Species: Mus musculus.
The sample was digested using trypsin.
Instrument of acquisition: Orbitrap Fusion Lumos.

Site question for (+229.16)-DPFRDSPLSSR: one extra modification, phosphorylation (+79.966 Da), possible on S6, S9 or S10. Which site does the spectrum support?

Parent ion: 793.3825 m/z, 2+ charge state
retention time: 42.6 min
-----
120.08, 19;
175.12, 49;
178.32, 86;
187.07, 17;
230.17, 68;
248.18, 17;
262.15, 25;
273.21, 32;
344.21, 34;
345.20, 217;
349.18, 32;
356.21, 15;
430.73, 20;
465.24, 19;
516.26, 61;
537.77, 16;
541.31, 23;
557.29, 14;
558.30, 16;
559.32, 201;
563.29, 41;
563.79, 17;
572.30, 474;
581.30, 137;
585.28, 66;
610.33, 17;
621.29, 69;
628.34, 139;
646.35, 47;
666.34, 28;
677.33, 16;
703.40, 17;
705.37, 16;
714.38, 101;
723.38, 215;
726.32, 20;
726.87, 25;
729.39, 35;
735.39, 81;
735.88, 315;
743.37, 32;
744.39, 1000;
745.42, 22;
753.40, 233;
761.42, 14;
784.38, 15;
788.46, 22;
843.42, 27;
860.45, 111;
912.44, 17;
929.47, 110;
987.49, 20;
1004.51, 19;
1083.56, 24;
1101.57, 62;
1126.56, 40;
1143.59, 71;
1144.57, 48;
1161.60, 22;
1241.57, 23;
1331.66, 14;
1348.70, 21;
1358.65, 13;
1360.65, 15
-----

The answer is S6, corresponding to (+229.16)-DPFRDS(+79.97)PLSSR. The ions y3 at 349.18 and y5 at 559.32 fit S6 and not S9. On the basis of y2 at 262.15, y3 at 349.18 and y5 at 559.32, the site that fits is S6, not S10.

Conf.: near certain, 99%
Assignments: 175.12: y1; 262.15: y2; 349.18: y3; 559.32: y5; 726.32: y6; 1241.57: y10; 621.29: y10 2+; 345.20: b1; 745.42: b4; 860.45: b5; 430.73: b5 2+; 541.31: y5-H2O; 628.34: y6-H3PO4; 743.37: y7-H3PO4; 1143.59: y10-H3PO4; 572.30: y10-H3PO4 2+; 843.42: b5-NH3; 929.47: b6-H3PO4; 465.24: b6-H3PO4 2+; 744.39: prec-H3PO4 2+; 784.38: prec-H2O 2+; 516.26: int(PFRD); 120.08: F immonium; 230.17: cleaved tag